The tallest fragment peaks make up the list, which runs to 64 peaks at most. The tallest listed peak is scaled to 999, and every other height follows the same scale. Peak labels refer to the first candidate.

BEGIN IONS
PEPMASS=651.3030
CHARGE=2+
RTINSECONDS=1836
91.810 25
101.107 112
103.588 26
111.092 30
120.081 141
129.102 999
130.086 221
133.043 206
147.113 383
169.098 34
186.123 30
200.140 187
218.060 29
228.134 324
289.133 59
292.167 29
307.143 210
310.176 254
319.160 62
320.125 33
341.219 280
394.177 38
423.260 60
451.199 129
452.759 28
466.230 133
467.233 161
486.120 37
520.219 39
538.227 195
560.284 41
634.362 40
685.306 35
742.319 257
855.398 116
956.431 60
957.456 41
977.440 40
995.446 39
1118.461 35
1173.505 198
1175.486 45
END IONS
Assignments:
147.113	y1
307.143	y2
394.177	y3
451.199	y4
538.227	y5
685.306	y6
742.319	y7
855.398	y8
1173.505	y11
186.123	b2
560.284	b5
995.446	b10
129.102	y1-H2O
130.086	y1-NH3
289.133	y2-H2O
520.219	y5-H2O
169.098	b2-NH3
977.440	b10-H2O
101.107	a1
218.060	int. GC(cam)
120.081	imm. F
133.043	imm. C(cam)
Potential peptides:
* KGC(cam)TLGFSGSC(cam)K - confident, 99%
PTMs: carbamidomethylation on C3 and carbamidomethylation on C11; Formula: C53H88N16O18S2; Monoisotopic mass: 1300.5904 Da; Precursor mass error: +0.8 ppm; Matched intensity: 65%; Backbone bonds with an ion: 10 of 11; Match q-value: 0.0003; Source protein: Putative beta-lactamase HcpD (hcpD, O24968); Species: Helicobacter pylori; Observed mass: 1300.591 Da; Order not shown by the fragments: C3-T4

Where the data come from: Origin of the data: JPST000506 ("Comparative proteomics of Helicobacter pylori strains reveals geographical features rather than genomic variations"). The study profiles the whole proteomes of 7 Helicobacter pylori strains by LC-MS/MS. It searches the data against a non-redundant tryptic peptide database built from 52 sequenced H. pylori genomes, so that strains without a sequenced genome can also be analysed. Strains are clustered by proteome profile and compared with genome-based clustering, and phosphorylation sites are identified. Conditions of this sample: organism: Helicobacter pylori. Proteolysis was carried out with trypsin.